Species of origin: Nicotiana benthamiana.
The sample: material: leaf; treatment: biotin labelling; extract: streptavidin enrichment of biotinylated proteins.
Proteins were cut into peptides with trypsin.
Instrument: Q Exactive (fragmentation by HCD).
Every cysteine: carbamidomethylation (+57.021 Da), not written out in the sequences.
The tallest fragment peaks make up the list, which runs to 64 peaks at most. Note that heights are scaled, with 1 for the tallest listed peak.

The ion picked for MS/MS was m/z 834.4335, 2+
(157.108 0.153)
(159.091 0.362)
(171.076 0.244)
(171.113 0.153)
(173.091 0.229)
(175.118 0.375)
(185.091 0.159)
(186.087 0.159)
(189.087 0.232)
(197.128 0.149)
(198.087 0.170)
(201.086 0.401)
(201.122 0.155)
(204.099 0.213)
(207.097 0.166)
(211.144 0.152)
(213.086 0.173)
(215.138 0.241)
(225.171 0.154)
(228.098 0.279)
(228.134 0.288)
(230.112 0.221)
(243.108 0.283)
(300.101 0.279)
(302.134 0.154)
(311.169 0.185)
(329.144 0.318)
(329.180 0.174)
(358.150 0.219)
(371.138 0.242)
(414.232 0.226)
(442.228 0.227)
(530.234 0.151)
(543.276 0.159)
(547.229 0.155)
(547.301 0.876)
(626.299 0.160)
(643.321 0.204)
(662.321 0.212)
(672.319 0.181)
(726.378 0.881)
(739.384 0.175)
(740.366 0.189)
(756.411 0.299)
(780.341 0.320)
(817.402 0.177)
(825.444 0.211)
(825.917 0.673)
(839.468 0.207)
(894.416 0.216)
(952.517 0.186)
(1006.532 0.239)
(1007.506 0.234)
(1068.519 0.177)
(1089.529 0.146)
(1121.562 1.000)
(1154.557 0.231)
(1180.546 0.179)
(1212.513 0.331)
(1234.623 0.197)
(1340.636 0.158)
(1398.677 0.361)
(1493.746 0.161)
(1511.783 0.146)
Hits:
1) RIPFSYLEDIQMR (very strong, 99%)
PTMs: none; Molecular formula: C75H118N20O21S; Precursor mass error: +1.4 ppm; Share of listed intensity explained: 28%; Cleavages seen: 7 of 12; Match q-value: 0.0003; Residues whose order the peaks leave open: P3-F4, S5-E8, Q11-M12
Assignments: 1121.562 is b9+, 547.301 is y4+, 825.917 is prec-NH3++, 175.118 is y1+, 1398.677 is y11+, 1006.532 is b8+, 1154.557 is y9+, 662.321 is y5+, 1234.623 is b10+, 1493.746 is b12+, 157.108 is y1-H2O+, 1511.783 is y12+